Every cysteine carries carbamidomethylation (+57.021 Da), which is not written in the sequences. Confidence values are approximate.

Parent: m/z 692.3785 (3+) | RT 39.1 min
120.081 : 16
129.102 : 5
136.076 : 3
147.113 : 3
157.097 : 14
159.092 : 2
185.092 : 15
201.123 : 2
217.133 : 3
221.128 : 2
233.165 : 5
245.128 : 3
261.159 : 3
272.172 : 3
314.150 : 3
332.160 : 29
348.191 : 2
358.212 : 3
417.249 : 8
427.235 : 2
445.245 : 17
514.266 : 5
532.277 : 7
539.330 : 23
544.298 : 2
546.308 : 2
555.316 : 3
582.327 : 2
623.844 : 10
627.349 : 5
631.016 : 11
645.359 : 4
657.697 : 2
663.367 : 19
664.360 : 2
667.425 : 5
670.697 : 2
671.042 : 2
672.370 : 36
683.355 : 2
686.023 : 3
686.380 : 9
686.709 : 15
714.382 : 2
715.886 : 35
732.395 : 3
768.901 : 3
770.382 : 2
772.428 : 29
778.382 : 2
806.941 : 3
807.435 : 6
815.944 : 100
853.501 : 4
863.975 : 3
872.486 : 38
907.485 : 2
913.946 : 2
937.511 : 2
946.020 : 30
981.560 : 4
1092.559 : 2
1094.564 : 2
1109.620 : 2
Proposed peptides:
1. SPFLSLSPHQQWKPGLPR: secure
Chemical formula: C97H147N27O24 | Calculated monoisotopic mass: 2074.1112 Da | Bond coverage: 14 of 17 | Stretches of unproven order: P14-L16, P17-R18
Fragment matches: y2 272.172; y5 539.330; y6 667.425; y7 853.501; y8 981.560; y9 1109.620; y9++ 555.316; y10++ 623.844; y11++ 672.370; y12++ 715.886; y13++ 772.428; y14++ 815.944; y15++ 872.486; y16++ 946.020; y16+++ 631.016; y17+++ 663.367; b2 185.092; b3 332.160; b4 445.245; b5 532.277; b6 645.359; b7 732.395; b10 1094.564; b13++ 768.901; y14-H2O++ 806.941; y14-NH3++ 807.435; y15-NH3++ 863.975; y16-NH3++ 937.511; b3-H2O 314.150; b4-H2O 427.235; b5-H2O 514.266; b6-H2O 627.349; b7-H2O 714.382; a2 157.097; a4 417.249; precursor-H2O+++ 686.380; int LS 201.123; int PF-CO 217.133; int FL-CO 233.165; int PF 245.128; int FL 261.159; int FLS 348.191; int PFL 358.212; immonium F 120.081; immonium W 159.092; precursor-H2O+++ isotope 686.709

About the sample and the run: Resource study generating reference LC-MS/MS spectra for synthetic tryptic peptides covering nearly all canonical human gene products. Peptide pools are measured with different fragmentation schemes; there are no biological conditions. Sample details: run type: standard. The spectra were recorded with HCD fragmentation. Origin: chemical peptide synthesis.